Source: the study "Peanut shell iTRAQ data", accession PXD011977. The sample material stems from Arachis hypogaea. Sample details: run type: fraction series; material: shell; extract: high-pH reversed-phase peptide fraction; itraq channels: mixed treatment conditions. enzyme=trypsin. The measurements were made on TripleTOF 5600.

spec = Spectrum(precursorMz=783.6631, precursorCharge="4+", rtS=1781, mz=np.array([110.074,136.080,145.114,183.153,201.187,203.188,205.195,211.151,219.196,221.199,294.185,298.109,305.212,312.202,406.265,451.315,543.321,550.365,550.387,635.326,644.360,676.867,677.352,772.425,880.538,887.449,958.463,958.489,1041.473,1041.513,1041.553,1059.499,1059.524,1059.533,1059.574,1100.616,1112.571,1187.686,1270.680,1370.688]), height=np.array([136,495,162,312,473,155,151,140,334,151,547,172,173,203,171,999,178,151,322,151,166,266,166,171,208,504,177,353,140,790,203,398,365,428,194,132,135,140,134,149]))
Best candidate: (itraq8)-THTQDATPLTLGQEFSGYTTQVK(itraq8)
Posterior probability: 99%
Modifications: an iTRAQ 8-plex tag on the N-terminus and an iTRAQ 8-plex tag on K23 | Formula: C124[13C]14H219N35[15N]2O45 | Calculated mass: 3130.6396 Da | Precursor error: -5.2 ppm | Intensity explained: 47% | Backbone bonds with an ion: 11 of 22 | Precursor neutral mass: 3130.623 Da | Order not fixed by the main ion series: P8-S16, G17-Y18, T19-Q21
Identified fragments:
- y1+, 451.315
- y2+, 550.387
- y5+, 880.538
- y7+, 1100.616
- b1+, 406.265
- b2+, 543.321
- b3+, 644.360
- b4+, 772.425
- b5+, 887.449
- b6+, 958.489
- b7+, 1059.533
- b7-H2O+, 1041.513
- b10-H2O++, 676.867
- b10-NH3++, 677.352
- cleaved tag, 305.212